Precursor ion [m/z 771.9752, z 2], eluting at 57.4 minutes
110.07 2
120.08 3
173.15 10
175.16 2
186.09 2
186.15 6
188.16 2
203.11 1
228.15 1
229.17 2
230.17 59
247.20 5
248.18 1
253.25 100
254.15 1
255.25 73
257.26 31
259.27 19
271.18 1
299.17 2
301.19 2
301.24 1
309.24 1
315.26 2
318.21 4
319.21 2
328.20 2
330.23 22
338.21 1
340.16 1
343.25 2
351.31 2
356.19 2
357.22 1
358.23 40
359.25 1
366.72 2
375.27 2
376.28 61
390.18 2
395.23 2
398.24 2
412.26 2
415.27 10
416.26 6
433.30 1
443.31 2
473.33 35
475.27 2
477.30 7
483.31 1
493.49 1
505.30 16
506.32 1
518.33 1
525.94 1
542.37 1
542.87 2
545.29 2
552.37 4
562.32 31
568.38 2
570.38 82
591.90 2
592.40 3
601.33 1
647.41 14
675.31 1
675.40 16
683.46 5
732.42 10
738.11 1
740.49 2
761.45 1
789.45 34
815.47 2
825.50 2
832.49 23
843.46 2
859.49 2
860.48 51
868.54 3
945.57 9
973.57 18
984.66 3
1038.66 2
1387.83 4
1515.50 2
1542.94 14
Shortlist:
1) (tmt)-QFGIGGALPPK(tmt), 99%
PTMs: a TMT 6/10/11-plex tag on the N-terminus and a TMT 6/10/11-plex tag on K11
Monoisotopic mass: 1541.9335 Da
Matched intensity: 62%
Bond coverage: 10 of 10
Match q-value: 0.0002
Neutral mass: 1541.936 Da
Ion assignments:
120.08: imm. F
186.09: internal-GGA
230.17: intact tag
299.17: internal-IGGA
330.23: a(1)
358.23: b(1)
359.25: y(1)-17
376.28: y(1)
473.33: y(2)
477.30: a(2)
505.30: b(2)
545.29: b(3)-17
552.37: y(3)-18
562.32: b(3)
570.38: y(3)
647.41: a(4)
675.40: b(4)
683.46: y(4)
732.42: b(5)
761.45: a(6)
789.45: b(6)
832.49: a(7)
843.46: b(7)-17
860.48: b(7)
868.54: y(7)
945.57: a(8)
973.57: b(8)
1038.66: y(9)
1542.94: precursor

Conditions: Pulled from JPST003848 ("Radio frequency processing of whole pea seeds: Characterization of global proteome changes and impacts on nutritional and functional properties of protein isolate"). The specimen is from Lathyrus oleraceus subsp. oleraceus. The sample: material: seed protein isolate. Protein cleavage by trypsin. Instrument of acquisition: Q Exactive.